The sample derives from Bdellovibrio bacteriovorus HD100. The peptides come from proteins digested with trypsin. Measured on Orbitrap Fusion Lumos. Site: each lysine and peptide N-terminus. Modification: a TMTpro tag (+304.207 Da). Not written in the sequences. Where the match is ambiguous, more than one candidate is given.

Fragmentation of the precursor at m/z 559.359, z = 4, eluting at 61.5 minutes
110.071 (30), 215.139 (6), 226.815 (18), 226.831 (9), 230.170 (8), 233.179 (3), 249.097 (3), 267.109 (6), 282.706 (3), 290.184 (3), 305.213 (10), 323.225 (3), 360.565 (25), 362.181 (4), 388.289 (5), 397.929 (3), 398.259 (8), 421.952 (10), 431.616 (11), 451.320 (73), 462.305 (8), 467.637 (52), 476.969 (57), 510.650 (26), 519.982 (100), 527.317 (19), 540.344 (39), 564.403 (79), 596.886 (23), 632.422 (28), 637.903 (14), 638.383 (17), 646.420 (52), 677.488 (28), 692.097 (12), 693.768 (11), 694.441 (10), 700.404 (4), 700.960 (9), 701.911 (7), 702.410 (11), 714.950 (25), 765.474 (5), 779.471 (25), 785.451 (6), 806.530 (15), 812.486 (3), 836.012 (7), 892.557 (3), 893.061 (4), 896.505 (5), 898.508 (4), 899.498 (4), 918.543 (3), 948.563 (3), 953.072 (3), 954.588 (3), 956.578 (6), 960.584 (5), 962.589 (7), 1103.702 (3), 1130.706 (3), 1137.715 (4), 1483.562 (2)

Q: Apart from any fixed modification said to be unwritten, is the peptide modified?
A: The answer is no.

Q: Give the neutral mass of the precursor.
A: Multiplying (m/z − 1.00728) by 4 gives a neutral mass of 2233.407 Da.

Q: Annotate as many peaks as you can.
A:
  451.32 y1
  564.40 y2
  282.71 y2++
  677.49 y3
  806.53 y4
  540.34 b4++
  360.57 b4+++
  596.89 b5++
  398.26 b5+++
  646.42 b6++
  714.95 b7++
  476.97 b7+++
  779.47 b8++
  519.98 b8+++
  836.01 b9++
  892.56 b10++
  637.90 b6-NH3++
  249.10 internal HE-H2O
  267.11 internal HE
  110.07 imm H
  305.21 whole tag
  893.06 b10++ iso1

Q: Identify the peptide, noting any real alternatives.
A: KRADLVHEILK 0.99

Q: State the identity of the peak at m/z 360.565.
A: m/z 360.565 is assigned as b4+++, that is, the first 4 residues (KRAD), charge 3+.

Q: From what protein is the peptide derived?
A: ABC transporter, substrate binding protein (appA, Q6ML31), residues 508 to 518.